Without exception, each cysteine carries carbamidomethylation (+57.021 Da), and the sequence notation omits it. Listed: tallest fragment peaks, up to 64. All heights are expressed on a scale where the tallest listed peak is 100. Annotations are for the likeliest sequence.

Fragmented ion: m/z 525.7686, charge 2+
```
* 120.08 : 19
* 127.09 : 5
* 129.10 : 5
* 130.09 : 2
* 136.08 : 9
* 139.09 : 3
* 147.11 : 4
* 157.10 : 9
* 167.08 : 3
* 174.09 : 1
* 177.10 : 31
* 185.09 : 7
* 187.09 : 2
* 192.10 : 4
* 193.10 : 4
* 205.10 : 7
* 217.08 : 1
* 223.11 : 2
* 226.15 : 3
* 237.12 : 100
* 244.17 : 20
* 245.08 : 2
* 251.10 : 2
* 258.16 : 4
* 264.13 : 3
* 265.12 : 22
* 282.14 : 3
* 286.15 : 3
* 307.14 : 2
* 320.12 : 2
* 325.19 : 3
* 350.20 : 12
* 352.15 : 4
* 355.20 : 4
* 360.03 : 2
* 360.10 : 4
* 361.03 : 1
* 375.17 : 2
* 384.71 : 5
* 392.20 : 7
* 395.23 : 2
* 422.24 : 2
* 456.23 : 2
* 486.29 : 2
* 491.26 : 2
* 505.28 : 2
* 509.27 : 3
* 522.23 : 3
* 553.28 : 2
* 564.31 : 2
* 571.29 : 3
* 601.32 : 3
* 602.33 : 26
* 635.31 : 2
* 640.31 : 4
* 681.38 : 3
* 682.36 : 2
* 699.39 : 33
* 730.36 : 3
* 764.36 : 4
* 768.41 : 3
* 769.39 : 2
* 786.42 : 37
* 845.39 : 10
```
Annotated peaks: 129.10 [y1-H2O+], 130.09 [y1-NH3+], 136.08 [Y immonium], 147.11 [y1+], 157.10 [SP-CO internal], 167.08 [SP-H2O internal], 185.09 [SP internal], 223.11 [YS-CO internal], 237.12 [a2+], 251.10 [YS internal], 264.13 [SPP-H2O internal], 265.12 [b2+], 282.14 [SPP internal], 325.19 [PLN internal], 350.20 [y6++], 352.15 [b3+], 375.17 [y3-NH3+], 384.71 [y7-H2O++], 392.20 [y3+], 395.23 [SPPL internal], 422.24 [PPLN internal], 456.23 [PLNM internal], 505.28 [y4+], 553.28 [PPLNM internal], 602.33 [y5+], 682.36 [y6-NH3+], 699.39 [y6+], 768.41 [y7-H2O+], 769.39 [y7-NH3+], 786.42 [y7+]
Assignment: TYSPPLNMK - very high
Molecular formula: C47H75N11O14S; Calculated monoisotopic mass: 1049.5216 Da; Share of listed intensity explained: 66%; Species: Phaffia rhodozyma; Neutral mass: 1049.523 Da
Probable second peptide in the scan: GFDEDLEPK/2 at m/z 525.24, with 205.10 [b2+], 244.17 [y2+], 320.12 [b3+], 486.29 [y4+], 601.32 [y5+], 730.36 [y6+], 845.39 [y7+]

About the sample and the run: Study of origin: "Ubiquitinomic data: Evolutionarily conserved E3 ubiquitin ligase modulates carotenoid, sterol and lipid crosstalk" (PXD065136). Sample from Phaffia rhodozyma. Conditions of this sample: strain: CBS 6938; genotype: wild type; material: cells; time: 12 h culture; extract: K-ε-GG ubiquitin remnant peptide enrichment. Proteins were subjected to digestion with trypsin. The mass spectrometer used was Q Exactive HF-X, with HCD as the fragmentation method.